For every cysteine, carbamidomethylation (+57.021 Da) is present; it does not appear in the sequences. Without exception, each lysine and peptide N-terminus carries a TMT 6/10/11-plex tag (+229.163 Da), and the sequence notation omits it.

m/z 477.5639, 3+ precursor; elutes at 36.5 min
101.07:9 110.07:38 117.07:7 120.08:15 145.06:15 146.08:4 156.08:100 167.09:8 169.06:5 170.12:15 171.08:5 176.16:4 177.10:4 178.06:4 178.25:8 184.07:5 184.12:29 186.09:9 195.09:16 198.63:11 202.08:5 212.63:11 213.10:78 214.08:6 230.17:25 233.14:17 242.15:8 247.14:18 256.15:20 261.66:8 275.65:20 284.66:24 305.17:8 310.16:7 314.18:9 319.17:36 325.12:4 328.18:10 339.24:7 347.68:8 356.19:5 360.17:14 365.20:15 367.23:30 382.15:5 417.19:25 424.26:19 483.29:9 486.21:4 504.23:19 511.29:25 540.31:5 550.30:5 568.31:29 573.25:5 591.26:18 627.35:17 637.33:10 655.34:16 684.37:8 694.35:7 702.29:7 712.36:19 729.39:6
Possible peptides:
#1 HGSGSGQSSGFGH (prob. 0.99)
Calculated mass: 1429.6537 Da | From protein: Hornerin (HRNR, Q86YZ3) | Protein's organism: Homo sapiens
Fragment matches:
156.08 y1
213.10 y2
360.17 y3
417.19 y4
504.23 y5
591.26 y6
367.23 b1
184.12 b1²⁺
424.26 b2
212.63 b2²⁺
511.29 b3
256.15 b3²⁺
568.31 b4
284.66 b4²⁺
655.34 b5
328.18 b5²⁺
712.36 b6
195.09 y2-H2O
486.21 y5-H2O
573.25 y6-H2O
702.29 y7-NH3
247.14 b3-H2O²⁺
550.30 b4-H2O
275.65 b4-H2O²⁺
637.33 b5-H2O
319.17 b5-H2O²⁺
694.35 b6-H2O
347.68 b6-H2O²⁺
339.24 a1
483.29 a3
540.31 a4
627.35 a5
684.37 a6
117.07 int(GS-CO)
145.06 int(GS)
184.07 int(GSG-H2O)
186.09 int(GQ)
202.08 int(GSG)
101.07 Q immonium
110.07 H immonium
120.08 F immonium
230.17 whole tag

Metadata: Sample origin: Desulfitobacterium hafniense DCB-2. Experimental condition: strain: DCB-2; material: cells; extract: OFF-Gel peptide fraction; fraction: 10. For digestion, trypsin was used. Note that the data were acquired on Orbitrap Fusion Lumos with HCD fragmentation.